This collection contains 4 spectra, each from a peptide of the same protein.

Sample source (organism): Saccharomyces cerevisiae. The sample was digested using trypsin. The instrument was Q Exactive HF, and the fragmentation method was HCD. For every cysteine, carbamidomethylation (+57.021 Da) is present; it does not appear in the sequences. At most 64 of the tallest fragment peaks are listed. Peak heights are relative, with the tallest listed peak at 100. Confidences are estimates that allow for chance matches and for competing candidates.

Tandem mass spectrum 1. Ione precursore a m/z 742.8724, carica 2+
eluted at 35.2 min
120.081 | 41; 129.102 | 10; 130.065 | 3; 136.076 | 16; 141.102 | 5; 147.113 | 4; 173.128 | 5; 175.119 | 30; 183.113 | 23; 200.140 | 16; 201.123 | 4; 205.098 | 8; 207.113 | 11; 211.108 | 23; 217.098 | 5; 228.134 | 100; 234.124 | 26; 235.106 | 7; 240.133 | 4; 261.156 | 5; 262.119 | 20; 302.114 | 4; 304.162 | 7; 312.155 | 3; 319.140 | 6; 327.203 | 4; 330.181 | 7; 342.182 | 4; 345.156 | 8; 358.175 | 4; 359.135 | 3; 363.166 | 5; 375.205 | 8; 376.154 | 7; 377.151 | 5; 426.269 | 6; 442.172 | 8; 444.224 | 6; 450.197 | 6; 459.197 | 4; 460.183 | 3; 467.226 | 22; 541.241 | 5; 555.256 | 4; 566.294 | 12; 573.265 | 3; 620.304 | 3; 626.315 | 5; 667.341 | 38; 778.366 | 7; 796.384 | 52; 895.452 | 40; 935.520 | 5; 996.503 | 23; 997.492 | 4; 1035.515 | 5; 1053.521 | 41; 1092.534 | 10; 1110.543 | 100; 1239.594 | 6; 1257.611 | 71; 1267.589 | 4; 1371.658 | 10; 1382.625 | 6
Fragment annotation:
* 175.119 = y1+ +R
* 304.162 = y2+ +E
* 467.226 = y3+ +Y
* 566.294 = y4+ +V
* 667.341 = y5+ +T
* 796.384 = y6+ +E
* 895.452 = y7+ +V
* 996.503 = y8+ +T
* 1053.521 = y9+ +G
* 1110.543 = y10+ +G
* 1257.611 = y11+ +F
* 1371.658 = y12+ +N
* 228.134 = b2+ +IN
* 375.205 = b3+ +F
* 450.197 = y3-NH3+
* 1035.515 = y9-H2O+
* 1092.534 = y10-H2O+
* 1239.594 = y11-H2O+
* 620.304 = y11-H2O++
* 211.108 = b2-NH3+
* 358.175 = b3-NH3+
* 573.265 = b6-NH3+
* 200.140 = a2+
* 173.128 = internal TV-CO
* 183.113 = internal TV-H2O
* 201.123 = internal TV
* 205.098 = internal FG
* 234.124 = internal NF-CO
* 262.119 = internal NF
* 319.140 = internal NFG
* 363.166 = internal FGGT
* 120.081 = F immonium
* 136.076 = Y immonium
Assignment: INFGGTVETVYER, near certain

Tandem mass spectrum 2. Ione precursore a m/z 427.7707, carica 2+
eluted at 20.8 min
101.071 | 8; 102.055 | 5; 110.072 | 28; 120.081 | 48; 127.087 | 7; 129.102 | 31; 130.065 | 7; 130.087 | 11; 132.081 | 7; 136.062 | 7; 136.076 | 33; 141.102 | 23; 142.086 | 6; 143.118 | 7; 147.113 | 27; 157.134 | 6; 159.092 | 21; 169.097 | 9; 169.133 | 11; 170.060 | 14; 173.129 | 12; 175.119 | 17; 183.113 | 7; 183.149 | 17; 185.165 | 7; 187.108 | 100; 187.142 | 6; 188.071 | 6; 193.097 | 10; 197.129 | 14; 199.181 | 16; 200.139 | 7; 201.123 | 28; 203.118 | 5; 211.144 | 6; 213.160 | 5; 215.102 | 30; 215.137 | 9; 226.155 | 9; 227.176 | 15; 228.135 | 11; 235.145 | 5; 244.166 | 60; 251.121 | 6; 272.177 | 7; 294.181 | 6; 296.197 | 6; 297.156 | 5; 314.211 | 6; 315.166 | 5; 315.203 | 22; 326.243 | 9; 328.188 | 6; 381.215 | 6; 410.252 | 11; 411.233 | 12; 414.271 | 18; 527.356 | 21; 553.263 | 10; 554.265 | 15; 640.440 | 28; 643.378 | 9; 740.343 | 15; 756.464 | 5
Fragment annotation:
* 147.113 = y1+ +K
* 244.166 = y2+ +P
* 315.203 = y3+ +A
* 414.271 = y4+ +V
* 527.356 = y5+ +L
* 640.440 = y6+ +I
* 215.102 = b2+ +DV
* 328.188 = b3+ +I
* 129.102 = y1-H2O+
* 130.087 = y1-NH3+
* 226.155 = y2-H2O+
* 187.108 = a2+
* 326.243 = internal VIL
Assignment: DVILVAPK, near certain

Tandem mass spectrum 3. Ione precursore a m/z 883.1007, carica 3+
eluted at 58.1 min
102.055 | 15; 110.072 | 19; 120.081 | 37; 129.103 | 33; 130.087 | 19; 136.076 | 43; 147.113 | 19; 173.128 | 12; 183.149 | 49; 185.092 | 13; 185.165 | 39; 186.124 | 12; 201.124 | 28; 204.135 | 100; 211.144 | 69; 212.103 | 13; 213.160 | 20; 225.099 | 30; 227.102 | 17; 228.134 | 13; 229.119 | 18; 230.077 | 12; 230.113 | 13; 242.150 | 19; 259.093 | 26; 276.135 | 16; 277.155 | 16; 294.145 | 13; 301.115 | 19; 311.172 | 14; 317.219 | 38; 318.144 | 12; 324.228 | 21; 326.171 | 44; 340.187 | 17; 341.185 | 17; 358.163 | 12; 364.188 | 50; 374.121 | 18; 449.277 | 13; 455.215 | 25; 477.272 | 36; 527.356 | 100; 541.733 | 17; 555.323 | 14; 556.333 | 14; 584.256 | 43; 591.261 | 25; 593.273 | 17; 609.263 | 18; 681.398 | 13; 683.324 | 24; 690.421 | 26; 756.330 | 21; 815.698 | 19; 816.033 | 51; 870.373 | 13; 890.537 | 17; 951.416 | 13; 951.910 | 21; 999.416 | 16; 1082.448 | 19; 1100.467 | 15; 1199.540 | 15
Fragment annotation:
* 147.113 = y1+ +K
* 204.135 = y2+ +G
* 317.219 = y3+ +I
* 527.356 = y5+ +PL
* 690.421 = y6+ +Y
* 890.537 = y8+ +SL
* 225.099 = b2+ +HS
* 609.263 = b6+
* 756.330 = b7+ +F
* 870.373 = b8+ +N
* 999.416 = b9+ +E
* 1100.467 = b10+ +T
* 1199.540 = b11+ +V
* 129.103 = y1-H2O+
* 130.087 = y1-NH3+
* 186.124 = y2-H2O+
* 1082.448 = b10-H2O+
* 541.733 = b10-H2O++
* 324.228 = internal PLI
* 358.163 = internal VEE
* 364.188 = internal SLY
* 102.055 = E immonium
* 110.072 = H immonium
* 120.081 = F immonium
* 136.076 = Y immonium
Assignment: HSPSEAFNETVEEATQSLYPLIGK, near certain

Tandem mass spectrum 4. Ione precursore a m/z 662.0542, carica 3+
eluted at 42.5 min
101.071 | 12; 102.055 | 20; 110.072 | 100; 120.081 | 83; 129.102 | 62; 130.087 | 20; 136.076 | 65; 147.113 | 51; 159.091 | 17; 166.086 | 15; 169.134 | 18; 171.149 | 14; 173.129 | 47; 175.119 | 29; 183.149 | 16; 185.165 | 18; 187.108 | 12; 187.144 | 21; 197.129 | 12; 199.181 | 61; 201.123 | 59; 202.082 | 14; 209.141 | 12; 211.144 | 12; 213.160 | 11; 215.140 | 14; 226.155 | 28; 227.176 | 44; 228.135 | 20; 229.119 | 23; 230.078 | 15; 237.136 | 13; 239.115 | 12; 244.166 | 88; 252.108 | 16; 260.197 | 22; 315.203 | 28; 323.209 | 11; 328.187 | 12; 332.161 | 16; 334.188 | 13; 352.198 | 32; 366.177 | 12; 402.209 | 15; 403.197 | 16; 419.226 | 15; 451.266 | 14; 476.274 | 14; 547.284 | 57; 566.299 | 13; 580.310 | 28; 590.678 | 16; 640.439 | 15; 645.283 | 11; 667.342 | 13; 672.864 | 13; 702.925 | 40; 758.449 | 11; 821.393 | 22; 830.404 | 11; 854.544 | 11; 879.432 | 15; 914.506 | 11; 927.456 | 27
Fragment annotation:
* 147.113 = y1+ +K
* 244.166 = y2+ +P
* 315.203 = y3+ +A
* 640.439 = y6+ +ILV
* 854.544 = y8+ +DV
* 702.925 = y13++
* 590.678 = y16+++ +HVE
* 215.140 = b2+ +LT
* 352.198 = b3+ +H
* 451.266 = b4+ +V
* 580.310 = b5+ +E
* 672.864 = b12++
* 129.102 = y1-H2O+
* 130.087 = y1-NH3+
* 226.155 = y2-H2O+
* 758.449 = y14-H2O++
* 197.129 = b2-H2O+
* 334.188 = b3-H2O+
* 187.144 = a2+
* 323.209 = internal PPK
* 328.187 = internal LDV
* 366.177 = internal HVE
* 102.055 = E immonium
* 110.072 = H immonium
Assignment: LTHVEPPKDLDVILVAPK, near certain

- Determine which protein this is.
  Ketol-acid reductoisomerase, mitochondrial (ILV5, P06168).

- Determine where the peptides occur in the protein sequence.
  INFGGTVETVYER (51-63), LTHVEPPKDLDVILVAPK (180-197), DVILVAPK (190-197), HSPSEAFNETVEEATQSLYPLIGK (283-306).

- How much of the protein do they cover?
  Out of 395 residues, 55; that is 14%.